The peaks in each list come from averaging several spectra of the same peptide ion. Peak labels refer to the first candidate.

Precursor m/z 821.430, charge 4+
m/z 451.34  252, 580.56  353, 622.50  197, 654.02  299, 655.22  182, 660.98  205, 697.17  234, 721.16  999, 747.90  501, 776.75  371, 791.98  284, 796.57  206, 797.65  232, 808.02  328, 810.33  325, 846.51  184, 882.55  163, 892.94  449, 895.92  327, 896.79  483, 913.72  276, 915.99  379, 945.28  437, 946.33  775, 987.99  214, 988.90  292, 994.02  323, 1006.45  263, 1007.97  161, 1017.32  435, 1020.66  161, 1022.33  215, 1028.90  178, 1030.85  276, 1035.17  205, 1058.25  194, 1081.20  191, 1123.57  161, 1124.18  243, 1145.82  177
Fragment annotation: 451.34 is y1 +K[iTRAQ8plex] | 1006.45 is y6 | 654.02 is y10^2+ | 796.57 is y13^2+ +VVS | 945.28 is y16^2+ +AIL | 846.51 is b14^2+ | 895.92 is b15^2+ +V | 988.90 is b17^2+ +VS | 1017.32 is b18^2+ +G
Likeliest peptide: [iTRAQ8plex]-NMITGAAQMDGAILVVSGADGPMPQ[Deamidated]TK[iTRAQ8plex]
Match confidence: probable, 90%
Modifications: an iTRAQ 8-plex tag on the N-terminus, deamidation on Q25 and an iTRAQ 8-plex tag on K27
Molecular formula: C126[13C]14H236N36[15N]2O45S3
Order not shown by the fragments: N1-G11, A12-L14, V16-S17, A19-G21, P22-T26

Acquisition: Sample: Arabidopsis thaliana. Ions fragmented via CID. Expect fragment mass errors of up to 0.5 m/z.